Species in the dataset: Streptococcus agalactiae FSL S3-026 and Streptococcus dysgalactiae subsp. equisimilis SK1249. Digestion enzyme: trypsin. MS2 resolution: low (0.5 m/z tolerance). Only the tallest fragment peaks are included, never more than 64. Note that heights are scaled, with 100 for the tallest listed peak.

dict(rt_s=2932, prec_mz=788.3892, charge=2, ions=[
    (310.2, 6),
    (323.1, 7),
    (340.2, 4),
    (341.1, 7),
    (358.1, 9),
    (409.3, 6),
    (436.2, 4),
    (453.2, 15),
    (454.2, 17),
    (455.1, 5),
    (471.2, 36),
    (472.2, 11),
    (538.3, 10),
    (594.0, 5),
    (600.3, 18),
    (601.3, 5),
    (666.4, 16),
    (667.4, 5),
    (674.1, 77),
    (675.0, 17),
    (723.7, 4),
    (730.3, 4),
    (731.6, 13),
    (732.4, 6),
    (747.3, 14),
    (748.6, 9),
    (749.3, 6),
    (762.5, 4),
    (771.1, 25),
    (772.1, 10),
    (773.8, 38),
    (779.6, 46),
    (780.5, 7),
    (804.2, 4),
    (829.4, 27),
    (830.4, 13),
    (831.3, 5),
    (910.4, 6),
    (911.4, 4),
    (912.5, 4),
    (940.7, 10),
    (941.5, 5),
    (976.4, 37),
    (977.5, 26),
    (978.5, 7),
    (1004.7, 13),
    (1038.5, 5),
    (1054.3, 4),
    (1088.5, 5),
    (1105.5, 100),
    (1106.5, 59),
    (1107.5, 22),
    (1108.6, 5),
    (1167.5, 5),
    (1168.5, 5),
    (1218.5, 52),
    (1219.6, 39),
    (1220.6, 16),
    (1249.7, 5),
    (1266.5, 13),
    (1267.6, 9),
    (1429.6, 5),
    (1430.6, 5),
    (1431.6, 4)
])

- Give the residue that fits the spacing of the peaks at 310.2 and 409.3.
  The gap equals 99.1 and corresponds to valine (V), which has a residue mass of 99.1.

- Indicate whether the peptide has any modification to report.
  No.

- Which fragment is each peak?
  1105.5 [y8] | 674.1 [y10++] | 1106.5 [y8 isotope] | 1218.5 [y9] | 779.6 [parent-H2O++] | 1219.6 [y9 isotope] | 976.4 [y7] | 471.2 [b4] | 829.4 [y6] | 977.5 [y7 isotope] | 600.3 [b5] | 454.2 [b4-NH3] | 666.4 [y5] | 453.2 [b4-H2O] | 747.3 [b6] | 731.6 [y11++] | 830.4 [y6 isotope] | 1266.5 [b10] | 472.2 [b4 isotope] | 538.3 [y4] | 358.1 [b3] | 1267.6 [b10 isotope] | 341.1 [b3-NH3] | 310.2 [y2] | 910.4 [b7] | 409.3 [y3] | 667.4 [y5 isotope] | 1429.6 [b11] | 1430.6 [b11 isotope] | 1167.5 [b9] | 1038.5 [b8] | 455.1 [b4-NH3 isotope] | 1168.5 [b9 isotope] | 601.3 [b5 isotope] | 1088.5 [y8-NH3] | 730.3 [b6-NH3] | 911.4 [b7 isotope] | 340.2 [b3-H2O]

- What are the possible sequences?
  NDKIEFYQEVYK
Reliability: confident, 99%